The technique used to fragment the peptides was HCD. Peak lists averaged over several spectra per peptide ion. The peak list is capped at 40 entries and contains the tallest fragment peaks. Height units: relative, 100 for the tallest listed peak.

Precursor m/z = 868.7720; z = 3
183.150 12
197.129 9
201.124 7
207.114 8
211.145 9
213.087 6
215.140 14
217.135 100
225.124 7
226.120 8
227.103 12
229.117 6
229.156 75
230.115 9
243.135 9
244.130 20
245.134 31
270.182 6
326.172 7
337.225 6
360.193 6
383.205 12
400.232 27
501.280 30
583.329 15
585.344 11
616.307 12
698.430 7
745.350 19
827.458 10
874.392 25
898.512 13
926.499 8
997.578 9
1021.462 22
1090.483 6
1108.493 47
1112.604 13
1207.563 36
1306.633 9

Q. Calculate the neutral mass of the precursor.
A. Subtract 1.00728 from the m/z and multiply the result by 3: 2603.294 Da.

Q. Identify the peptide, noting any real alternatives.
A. MIVLGALEAVDWVVSFEEDTPQR
Confidence in the match: high, 99%

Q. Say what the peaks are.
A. 400.232 -> y3; 501.280 -> y4; 616.307 -> y5; 745.350 -> y6; 874.392 -> y7; 1021.462 -> y8; 1108.493 -> y9; 1207.563 -> y10; 1306.633 -> y11; 245.134 -> b2; 585.344 -> b6; 698.430 -> b7; 898.512 -> b9; 997.578 -> b10; 1112.604 -> b11; 383.205 -> y3-NH3; 1090.483 -> y9-H2O; 217.135 -> a2; 215.140 -> internal LE-CO; 225.124 -> internal LE-H2O; 226.120 -> internal PQ; 243.135 -> internal LE; 270.182 -> internal VLG